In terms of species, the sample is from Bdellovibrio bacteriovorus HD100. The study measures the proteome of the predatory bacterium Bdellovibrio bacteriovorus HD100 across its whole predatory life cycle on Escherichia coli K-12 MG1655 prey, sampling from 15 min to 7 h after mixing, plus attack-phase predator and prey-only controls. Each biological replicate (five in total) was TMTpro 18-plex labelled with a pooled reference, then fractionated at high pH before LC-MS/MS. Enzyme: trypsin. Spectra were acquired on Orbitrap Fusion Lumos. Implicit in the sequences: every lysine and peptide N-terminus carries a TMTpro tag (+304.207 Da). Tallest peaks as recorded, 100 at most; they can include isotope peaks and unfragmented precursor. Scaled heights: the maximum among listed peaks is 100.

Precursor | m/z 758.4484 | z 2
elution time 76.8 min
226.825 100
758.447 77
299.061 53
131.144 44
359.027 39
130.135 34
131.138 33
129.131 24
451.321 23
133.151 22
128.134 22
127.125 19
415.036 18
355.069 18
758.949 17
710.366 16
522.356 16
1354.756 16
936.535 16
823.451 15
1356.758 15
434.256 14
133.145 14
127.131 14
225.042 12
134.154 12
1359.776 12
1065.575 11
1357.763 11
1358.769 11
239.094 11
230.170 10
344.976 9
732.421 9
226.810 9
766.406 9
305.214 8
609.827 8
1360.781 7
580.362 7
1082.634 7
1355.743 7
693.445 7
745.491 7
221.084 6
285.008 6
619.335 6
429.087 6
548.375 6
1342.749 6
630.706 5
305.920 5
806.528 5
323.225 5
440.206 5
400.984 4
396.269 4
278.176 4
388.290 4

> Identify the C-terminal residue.
Lysine, K.

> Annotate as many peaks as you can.
ion	m/z
y1 +K	451.32
y2 +E	580.36
y3 +L	693.45
y4 +L	806.53
y6 +FE	1082.63
b1 +E	434.26
b3 +FE	710.37
b4 +L	823.45
b5 +L	936.54
b6 +E	1065.58
precursor^2	758.45
intact tag	305.21
reporter ion	127.13
reporter ion	127.13
reporter ion	128.13
reporter ion	129.13
reporter ion	130.14
reporter ion	131.14
reporter ion	131.14
reporter ion	133.15
reporter ion	133.15
reporter ion	134.15
precursor^2 M+1	758.95

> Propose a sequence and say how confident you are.
EFELLEK [0.98]